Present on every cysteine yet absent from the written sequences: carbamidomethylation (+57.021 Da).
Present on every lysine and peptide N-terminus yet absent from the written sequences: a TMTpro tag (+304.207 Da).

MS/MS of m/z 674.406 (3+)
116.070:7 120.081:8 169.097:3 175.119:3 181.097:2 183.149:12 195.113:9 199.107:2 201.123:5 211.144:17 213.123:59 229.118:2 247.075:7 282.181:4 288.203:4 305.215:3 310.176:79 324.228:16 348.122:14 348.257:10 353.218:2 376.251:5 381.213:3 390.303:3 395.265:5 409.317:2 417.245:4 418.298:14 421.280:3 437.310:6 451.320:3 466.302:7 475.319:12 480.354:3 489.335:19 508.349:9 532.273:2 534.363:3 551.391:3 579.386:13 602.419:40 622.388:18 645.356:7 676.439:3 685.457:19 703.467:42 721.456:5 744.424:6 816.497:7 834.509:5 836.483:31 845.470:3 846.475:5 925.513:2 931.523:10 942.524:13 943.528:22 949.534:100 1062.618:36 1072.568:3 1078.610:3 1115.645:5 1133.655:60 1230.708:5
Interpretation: IALTMDLAPLLLAAPPP (confidence 99%)
Mods: only the fixed ones | Monoisotopic mass: 2020.1967 Da | Intensity explained: 76% | Cleavages seen: 13 of 16 | Species: Rattus norvegicus | Order not fixed by the main ion series: L10-A13
What each peak is: 949.53: b6; 310.18: y3; 1133.66: b8; 213.12: y2; 703.47: b4; 602.42: b3; 1062.62: b7; 489.34: b2; 685.46: b4-H2O; 211.14: int PL; 324.23: int PLL; 418.30: b1; 348.12: int TMD; 579.39: int PLLLAA; 183.15: int PL-CO; 931.52: b6-H2O; 195.11: y2-H2O; 508.35: int PLLLA; 116.07: y1; 247.08: int MD; 816.50: b5-H2O; 437.31: int PLLL; 1115.65: b8-H2O; 201.12: int DL-CO; 395.27: int LAPL; 834.51: b5; 1230.71: b9; 282.18: int LAP; 169.10: int AP; 390.30: a1; 305.22: whole tag; 381.21: y4; 229.12: int DL; 353.22: int LAAP
Probable co-eluting peptide: AVFVDLEPTVIDEIR (3+, m/z 674.05): 175.12: y1; 288.20: y2; 417.25: y3; 475.32: b2; 532.27: y4; 622.39: b3; 645.36: y5; 721.46: b4; 744.42: y6; 836.48: b5; 845.47: y7; 942.52: y8; 1078.61: b7

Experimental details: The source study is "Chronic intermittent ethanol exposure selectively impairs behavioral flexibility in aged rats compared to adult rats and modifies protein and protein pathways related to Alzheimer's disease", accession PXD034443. Sample origin: Rattus norvegicus. Sample conditions: material: hippocampus; time: young adult (8 weeks old at start); tmt mix: ethanol gavage and water gavage rats; fraction: 21. Digestion was done with trypsin. Recorded on Q Exactive HF.